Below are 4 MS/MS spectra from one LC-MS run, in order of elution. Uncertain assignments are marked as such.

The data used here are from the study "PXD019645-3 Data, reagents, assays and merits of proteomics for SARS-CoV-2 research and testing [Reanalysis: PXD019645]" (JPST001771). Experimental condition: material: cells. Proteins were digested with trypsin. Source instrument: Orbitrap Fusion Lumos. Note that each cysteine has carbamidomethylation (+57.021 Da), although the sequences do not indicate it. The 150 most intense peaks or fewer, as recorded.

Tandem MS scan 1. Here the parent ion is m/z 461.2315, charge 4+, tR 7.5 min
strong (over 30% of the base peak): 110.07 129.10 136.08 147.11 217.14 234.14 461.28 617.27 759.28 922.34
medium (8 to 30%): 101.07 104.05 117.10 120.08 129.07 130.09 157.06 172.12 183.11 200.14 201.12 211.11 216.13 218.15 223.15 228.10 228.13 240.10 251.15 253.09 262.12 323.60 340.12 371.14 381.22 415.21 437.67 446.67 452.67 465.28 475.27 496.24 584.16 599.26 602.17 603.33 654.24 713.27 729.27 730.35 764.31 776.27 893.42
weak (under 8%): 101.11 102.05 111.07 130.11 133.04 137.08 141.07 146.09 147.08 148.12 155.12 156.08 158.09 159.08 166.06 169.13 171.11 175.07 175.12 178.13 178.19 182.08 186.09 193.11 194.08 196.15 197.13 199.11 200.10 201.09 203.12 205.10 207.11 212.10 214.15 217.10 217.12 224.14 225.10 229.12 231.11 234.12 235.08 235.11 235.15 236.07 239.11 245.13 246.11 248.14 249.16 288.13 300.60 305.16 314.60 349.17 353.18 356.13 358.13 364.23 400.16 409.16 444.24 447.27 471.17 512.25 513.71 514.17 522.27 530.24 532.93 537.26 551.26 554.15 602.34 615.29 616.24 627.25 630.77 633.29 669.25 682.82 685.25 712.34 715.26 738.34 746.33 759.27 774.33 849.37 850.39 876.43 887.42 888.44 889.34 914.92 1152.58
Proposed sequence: unidentified
Precursor neutral mass: 1840.897 Da

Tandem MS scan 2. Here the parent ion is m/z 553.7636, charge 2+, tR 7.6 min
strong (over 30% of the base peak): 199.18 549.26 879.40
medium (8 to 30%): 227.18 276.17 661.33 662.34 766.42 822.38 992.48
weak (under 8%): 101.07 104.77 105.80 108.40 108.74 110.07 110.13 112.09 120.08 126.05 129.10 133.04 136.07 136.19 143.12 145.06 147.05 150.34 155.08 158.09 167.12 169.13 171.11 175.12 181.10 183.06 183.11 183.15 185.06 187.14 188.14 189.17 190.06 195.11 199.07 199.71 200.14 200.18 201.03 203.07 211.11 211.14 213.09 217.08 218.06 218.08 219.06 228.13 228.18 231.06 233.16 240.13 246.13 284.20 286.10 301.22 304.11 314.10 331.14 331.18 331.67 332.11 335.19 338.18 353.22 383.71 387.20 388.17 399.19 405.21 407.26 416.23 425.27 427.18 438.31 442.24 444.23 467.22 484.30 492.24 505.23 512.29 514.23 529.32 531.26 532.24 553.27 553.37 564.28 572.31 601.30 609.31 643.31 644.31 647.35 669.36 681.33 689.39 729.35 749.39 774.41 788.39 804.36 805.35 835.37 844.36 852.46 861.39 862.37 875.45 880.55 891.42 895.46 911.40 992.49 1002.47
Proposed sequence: no confident match
Precursor neutral mass: 1105.513 Da
A peptide near this m/z would explain some peaks: LLGCLGSETR (2+), giving y1 (175.12) | b2 (227.18) | y2 (276.17) | b3 (284.20) | y3 (405.21) | b4 (444.23) | y4 (492.24) | y5 (549.26) | y6 (662.34) | y7 (822.38) | y8 (879.40) | y9 (992.48)

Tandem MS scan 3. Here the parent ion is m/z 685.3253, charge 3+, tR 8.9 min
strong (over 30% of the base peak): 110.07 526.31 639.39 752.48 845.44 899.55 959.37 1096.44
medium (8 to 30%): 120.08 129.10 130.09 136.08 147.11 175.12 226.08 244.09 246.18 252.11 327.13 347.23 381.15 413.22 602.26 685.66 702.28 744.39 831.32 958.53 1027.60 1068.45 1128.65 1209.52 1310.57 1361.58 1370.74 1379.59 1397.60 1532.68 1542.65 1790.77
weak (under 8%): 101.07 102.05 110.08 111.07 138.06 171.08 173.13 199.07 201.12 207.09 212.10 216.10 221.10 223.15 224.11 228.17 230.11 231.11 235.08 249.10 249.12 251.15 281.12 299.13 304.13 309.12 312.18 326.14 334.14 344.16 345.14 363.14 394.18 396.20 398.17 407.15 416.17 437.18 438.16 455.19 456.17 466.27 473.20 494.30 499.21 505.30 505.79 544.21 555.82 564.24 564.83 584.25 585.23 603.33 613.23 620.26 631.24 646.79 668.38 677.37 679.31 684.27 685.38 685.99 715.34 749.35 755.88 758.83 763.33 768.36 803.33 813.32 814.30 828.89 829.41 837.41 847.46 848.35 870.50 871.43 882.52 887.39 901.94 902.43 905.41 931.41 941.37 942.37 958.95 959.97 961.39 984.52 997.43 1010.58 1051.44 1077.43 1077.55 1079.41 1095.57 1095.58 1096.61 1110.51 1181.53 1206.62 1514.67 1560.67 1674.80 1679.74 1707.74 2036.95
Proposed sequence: unassigned
Precursor neutral mass: 2052.954 Da

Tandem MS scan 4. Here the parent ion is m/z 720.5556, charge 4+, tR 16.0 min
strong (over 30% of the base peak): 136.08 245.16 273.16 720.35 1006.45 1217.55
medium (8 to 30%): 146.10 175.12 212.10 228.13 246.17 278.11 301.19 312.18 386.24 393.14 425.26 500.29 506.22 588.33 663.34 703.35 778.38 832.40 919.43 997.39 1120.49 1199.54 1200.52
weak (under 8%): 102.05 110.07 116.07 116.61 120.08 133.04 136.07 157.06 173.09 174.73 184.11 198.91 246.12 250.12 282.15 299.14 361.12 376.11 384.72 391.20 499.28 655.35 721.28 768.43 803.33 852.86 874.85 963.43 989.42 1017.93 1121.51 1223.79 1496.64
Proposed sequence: unknown
Precursor neutral mass: 2878.193 Da